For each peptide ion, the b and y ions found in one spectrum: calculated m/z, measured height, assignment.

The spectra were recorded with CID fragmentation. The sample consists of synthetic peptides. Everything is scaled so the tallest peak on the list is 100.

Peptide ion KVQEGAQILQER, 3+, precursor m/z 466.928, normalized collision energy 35
152.58 = 1 = y2²⁺
175.12 = 3 = y1
216.61 = 3 = y3²⁺
228.17 = 3 = b2
243.14 = 1 = b4²⁺
271.65 = 2 = b5²⁺
273.16 = 26 = y4²⁺
304.16 = 17 = y2
307.17 = 7 = b6²⁺
329.70 = 24 = y5²⁺
356.23 = 9 = b3
371.20 = 47 = b7²⁺
393.73 = 18 = y6²⁺
427.74 = 59 = b8²⁺
432.22 = 100 = y3
457.76 = 6 = y8²⁺
484.28 = 70 = b9²⁺
485.27 = 12 = b4
522.28 = 5 = y9²⁺
542.29 = 4 = b5
545.30 = 97 = y4
548.31 = 17 = b10²⁺
586.31 = 2 = y10²⁺
612.83 = 5 = b11²⁺
613.33 = 30 = b6
635.84 = 2 = y11²⁺
658.39 = 46 = y5
741.39 = 42 = b7
786.45 = 3 = y6
854.47 = 25 = b8
857.48 = 1 = y7
914.51 = 1 = y8
967.56 = 2 = b9

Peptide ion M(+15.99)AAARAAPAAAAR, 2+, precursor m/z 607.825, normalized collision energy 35
175.12 = 16 = y1
219.08 = 8 = b2
246.16 = 3 = y2
290.12 = 15 = b3
314.18 = 2 = y7²⁺
317.19 = 5 = y3
330.17 = 3 = b7²⁺
361.15 = 6 = b4
388.23 = 4 = y4
414.21 = 11 = b9²⁺
427.75 = 6 = y9²⁺
449.73 = 34 = b10²⁺
459.27 = 13 = y5
463.27 = 18 = y10²⁺
485.25 = 44 = b11²⁺
517.26 = 38 = b5
520.77 = 10 = b12²⁺
534.31 = 31 = y12²⁺
556.32 = 90 = y6
588.29 = 17 = b6
627.36 = 38 = y7
659.33 = 34 = b7
698.39 = 100 = y8
827.42 = 19 = b9
854.50 = 2 = y9
898.46 = 35 = b10
925.53 = 3 = y10
969.49 = 45 = b11
996.57 = 1 = y11
1040.53 = 82 = b12
1067.61 = 5 = y12

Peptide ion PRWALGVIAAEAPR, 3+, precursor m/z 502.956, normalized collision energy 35
175.12 = 2 = y1
236.63 = 1 = y4²⁺
254.16 = 1 = b2
256.14 = 1 = b4²⁺
272.15 = 21 = y5²⁺
272.17 = 21 = y2
307.67 = 12 = y6²⁺
312.68 = 1 = b5²⁺
341.20 = 2 = b6²⁺
343.21 = 30 = y3
364.21 = 28 = y7²⁺
390.73 = 33 = b7²⁺
413.74 = 1 = y8²⁺
440.24 = 1 = b3
442.25 = 1 = y9²⁺
447.27 = 68 = b8²⁺
472.25 = 65 = y4
482.79 = 100 = b9²⁺
511.28 = 2 = b4
518.31 = 40 = b10²⁺
534.31 = 1 = y11²⁺
543.29 = 91 = y5
582.83 = 35 = b11²⁺
614.33 = 66 = y6
618.35 = 39 = b12²⁺
624.36 = 4 = b5
627.35 = 1 = y12²⁺
666.87 = 1 = b13²⁺
681.38 = 5 = b6
727.41 = 12 = y7
780.45 = 33 = b7
826.48 = 1 = y8
883.50 = 1 = y9
893.54 = 10 = b8
964.57 = 3 = b9
996.58 = 1 = y10
1035.61 = 1 = b10
1067.62 = 1 = y11

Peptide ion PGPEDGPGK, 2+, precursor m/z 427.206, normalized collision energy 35
147.11 = 7 = y1
155.08 = 12 = b2
204.13 = 2 = y2
237.12 = 4 = y5²⁺
252.13 = 4 = b3
301.19 = 4 = y3
350.17 = 77 = y7²⁺
358.21 = 100 = y4
378.68 = 18 = y8²⁺
381.18 = 30 = b4
473.24 = 24 = y5
496.20 = 91 = b5
602.28 = 10 = y6
650.28 = 3 = b7
699.33 = 47 = y7
707.30 = 7 = b8
756.35 = 38 = y8

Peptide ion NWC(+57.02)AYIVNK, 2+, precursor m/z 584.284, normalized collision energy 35
261.16 = 8 = y2
301.13 = 26 = b2
354.21 = 1 = y6²⁺
360.22 = 14 = y3
434.22 = 1 = y7²⁺
461.16 = 16 = b3
473.31 = 14 = y4
527.26 = 18 = y8²⁺
532.20 = 15 = b4
636.37 = 17 = y5
695.26 = 9 = b5
707.41 = 30 = y6
808.34 = 10 = b6
867.44 = 100 = y7
907.41 = 8 = b7
1021.46 = 3 = b8
1053.52 = 1 = y8

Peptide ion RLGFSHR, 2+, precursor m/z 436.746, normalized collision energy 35
175.12 = 63 = y1
270.19 = 2 = b2
281.16 = 1 = b5²⁺
302.15 = 6 = y5²⁺
312.18 = 6 = y2
327.21 = 5 = b3
349.69 = 11 = b6²⁺
358.70 = 7 = y6²⁺
399.21 = 9 = y3
474.28 = 6 = b4
546.28 = 2 = y4
561.31 = 14 = b5
603.30 = 17 = y5
698.37 = 100 = b6
716.38 = 32 = y6

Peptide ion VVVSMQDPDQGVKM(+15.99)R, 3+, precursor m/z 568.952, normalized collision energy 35
175.12 = 1 = y1
199.14 = 7 = b2
275.16 = 1 = y4²⁺
298.21 = 2 = b3
303.67 = 1 = y5²⁺
322.15 = 1 = y2
367.70 = 2 = y6²⁺
385.24 = 1 = b4
425.22 = 1 = y7²⁺
450.25 = 1 = y3
473.74 = 5 = y8²⁺
516.29 = 2 = b5
531.26 = 8 = y9²⁺
549.32 = 4 = y4
595.29 = 11 = y10²⁺
606.34 = 1 = y5
644.34 = 2 = b6
660.81 = 11 = y11²⁺
704.32 = 34 = y12²⁺
734.40 = 1 = y6
753.86 = 100 = y13²⁺
759.37 = 2 = b7
765.87 = 2 = b14²⁺
803.39 = 3 = y14²⁺
849.42 = 1 = y7
856.42 = 1 = b8
946.48 = 1 = y8
971.45 = 1 = b9
1156.53 = 1 = b11

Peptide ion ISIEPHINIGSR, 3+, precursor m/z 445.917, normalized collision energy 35
160.09 = 1 = y3²⁺
175.12 = 1 = y1
201.12 = 19 = b2
262.15 = 1 = y2
314.21 = 1 = b3
319.17 = 3 = y3
330.20 = 4 = y6²⁺
339.18 = 1 = b6²⁺
395.73 = 1 = b7²⁺
398.72 = 13 = y7²⁺
432.26 = 2 = y4
443.25 = 1 = b4
447.25 = 1 = y8²⁺
452.75 = 1 = b8²⁺
509.29 = 1 = b9²⁺
511.77 = 17 = y9²⁺
537.80 = 1 = b10²⁺
540.30 = 47 = b5
546.30 = 8 = y5
568.31 = 100 = y10²⁺
581.32 = 2 = b11²⁺
611.83 = 75 = y11²⁺
659.38 = 11 = y6
677.36 = 1 = b6
790.45 = 1 = b7
796.44 = 1 = y7
893.50 = 2 = y8
904.49 = 1 = b8
1022.54 = 1 = y9

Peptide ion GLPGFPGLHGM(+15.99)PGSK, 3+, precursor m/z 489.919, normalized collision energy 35
147.11 = 1 = y1
171.11 = 4 = b2
234.14 = 1 = y2
268.13 = 1 = y5²⁺
268.17 = 1 = b3
291.17 = 1 = y3
325.19 = 1 = b4
365.17 = 1 = y7²⁺
388.22 = 1 = y4
438.74 = 4 = b9²⁺
450.22 = 1 = y9²⁺
467.25 = 1 = b10²⁺
472.26 = 4 = b5
498.75 = 2 = y10²⁺
535.25 = 1 = y5
569.31 = 1 = b6
572.28 = 4 = y11²⁺
589.29 = 1 = b12²⁺
592.28 = 1 = y6
600.80 = 8 = y12²⁺
626.33 = 4 = b7
649.32 = 100 = y13²⁺
661.32 = 1 = b14²⁺
729.33 = 1 = y7
739.41 = 1 = b8
842.42 = 1 = y8
876.47 = 1 = b9
996.49 = 1 = y10

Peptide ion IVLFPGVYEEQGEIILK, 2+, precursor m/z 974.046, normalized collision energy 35
326.24 = 9 = b3
373.28 = 4 = y3
465.27 = 1 = y8²⁺
473.31 = 12 = b4
486.36 = 3 = y4
570.36 = 2 = b5
615.41 = 2 = y5
627.39 = 4 = b6
660.86 = 1 = y11²⁺
672.43 = 6 = y6
689.37 = 1 = y12²⁺
726.45 = 16 = b7
737.89 = 100 = y13²⁺
800.49 = 4 = y7
811.43 = 67 = y14²⁺
867.97 = 19 = y15²⁺
889.52 = 8 = b8
917.50 = 5 = y16²⁺
929.53 = 10 = y8
1018.56 = 5 = b9
1058.57 = 18 = y9
1147.60 = 2 = b10
1221.64 = 36 = y10
1275.66 = 5 = b11
1320.70 = 3 = y11
1332.68 = 1 = b12
1377.73 = 10 = y12
1461.73 = 3 = b13
1474.78 = 99 = y13
1574.81 = 4 = b14
1621.85 = 5 = y14
1687.89 = 3 = b15
1734.93 = 1 = y15

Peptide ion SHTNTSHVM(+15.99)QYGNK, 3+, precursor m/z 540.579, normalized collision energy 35
225.10 = 23 = b2
261.16 = 1 = y2
318.18 = 2 = y3
326.15 = 3 = b3
378.67 = 1 = y6²⁺
383.17 = 7 = b7²⁺
428.21 = 6 = y7²⁺
432.70 = 4 = b8²⁺
440.19 = 1 = b4
481.24 = 3 = y4
496.73 = 6 = y8²⁺
506.22 = 5 = b9²⁺
540.25 = 1 = y9²⁺
541.24 = 1 = b5
570.25 = 3 = b10²⁺
590.77 = 2 = y10²⁺
609.30 = 2 = y5
628.27 = 3 = b6
647.80 = 13 = y11²⁺
651.78 = 2 = b11²⁺
680.29 = 4 = b12²⁺
698.32 = 100 = y12²⁺
737.31 = 9 = b13²⁺
756.33 = 10 = y6
765.33 = 2 = b7
766.85 = 1 = y13²⁺
855.40 = 6 = y7
864.40 = 1 = b8
992.46 = 1 = y8
1011.43 = 1 = b9
1079.49 = 1 = y9
1139.49 = 1 = b10
1180.54 = 1 = y10
1294.58 = 1 = y11

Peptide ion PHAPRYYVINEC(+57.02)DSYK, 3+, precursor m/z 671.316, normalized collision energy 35
199.11 = 1 = y3²⁺
235.12 = 15 = b2
280.16 = 2 = b5²⁺
306.16 = 2 = b3
310.18 = 1 = y2
397.21 = 6 = y3
401.16 = 1 = y6²⁺
403.21 = 2 = b4
443.22 = 6 = b7²⁺
458.18 = 3 = y7²⁺
492.76 = 16 = b8²⁺
512.24 = 1 = y4
514.72 = 2 = y8²⁺
549.30 = 12 = b9²⁺
559.31 = 1 = b5
564.26 = 1 = y9²⁺
606.32 = 7 = b10²⁺
645.79 = 1 = y10²⁺
670.84 = 1 = b11²⁺
722.37 = 2 = b6
727.32 = 1 = y11²⁺
801.31 = 7 = y6
805.37 = 1 = y12²⁺
808.37 = 6 = b13²⁺
851.89 = 4 = b14²⁺
853.90 = 55 = y13²⁺
885.44 = 3 = b7
889.41 = 100 = y14²⁺
915.35 = 16 = y7
933.42 = 7 = b15²⁺
957.94 = 11 = y15²⁺
984.51 = 7 = b8
1028.44 = 5 = y8
1097.59 = 4 = b9
1127.50 = 2 = y9
1211.63 = 1 = b10
1340.67 = 1 = b11
1453.63 = 1 = y11

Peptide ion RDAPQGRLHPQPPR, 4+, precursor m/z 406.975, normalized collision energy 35
175.12 = 3 = y1
185.12 = 1 = y3²⁺
220.62 = 1 = b4²⁺
244.47 = 1 = y6³⁺
249.15 = 1 = y4²⁺
261.14 = 1 = b7³⁺
272.14 = 4 = b2
272.17 = 4 = y2
282.16 = 1 = y7³⁺
284.65 = 1 = b5²⁺
297.67 = 74 = y5²⁺
313.16 = 1 = b6²⁺
334.20 = 1 = y8³⁺
343.17 = 1 = b3
344.52 = 2 = b9³⁺
353.21 = 1 = y9³⁺
366.20 = 1 = y6²⁺
369.22 = 46 = y3
376.87 = 1 = b10³⁺
391.21 = 1 = b7²⁺
395.89 = 1 = y10³⁺
419.56 = 14 = b11³⁺
422.74 = 1 = y7²⁺
428.24 = 1 = y11³⁺
440.23 = 1 = b4
447.75 = 2 = b8²⁺
451.91 = 7 = b12³⁺
451.92 = 7 = y12³⁺
484.26 = 1 = b13³⁺
490.26 = 1 = y13³⁺
497.28 = 2 = y4
500.79 = 1 = y8²⁺
516.28 = 100 = b9²⁺
529.30 = 1 = y9²⁺
564.80 = 1 = b10²⁺
568.28 = 1 = b5
593.33 = 1 = y10²⁺
594.34 = 1 = y5
625.31 = 1 = b6
628.83 = 2 = b11²⁺
641.86 = 1 = y11²⁺
677.36 = 1 = b12²⁺
677.38 = 1 = y12²⁺
731.39 = 1 = y6
734.89 = 1 = y13²⁺
781.41 = 1 = b7
844.48 = 1 = y7
894.49 = 1 = b8

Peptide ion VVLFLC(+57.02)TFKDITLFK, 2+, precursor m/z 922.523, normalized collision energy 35
294.18 = 13 = y2
312.23 = 17 = b3
407.27 = 8 = y3
459.30 = 32 = b4
506.30 = 1 = y8²⁺
508.31 = 17 = y4
554.81 = 4 = b9²⁺
572.38 = 9 = b5
612.33 = 5 = b10²⁺
621.40 = 33 = y5
693.38 = 18 = y11²⁺
719.39 = 15 = b12²⁺
732.41 = 15 = b6
736.42 = 32 = y6
766.91 = 84 = y12²⁺
823.45 = 100 = y13²⁺
833.46 = 9 = b7
849.47 = 13 = b14²⁺
864.52 = 30 = y7
872.99 = 22 = y14²⁺
980.53 = 13 = b8
1011.59 = 18 = y8
1108.62 = 6 = b9
1112.64 = 32 = y9
1223.65 = 46 = b10
1272.67 = 65 = y10
1336.73 = 20 = b11
1385.75 = 75 = y11
1437.78 = 11 = b12
1532.82 = 23 = y12
1550.87 = 17 = b13
1645.90 = 6 = y13
1697.93 = 7 = b14
1744.97 = 1 = y14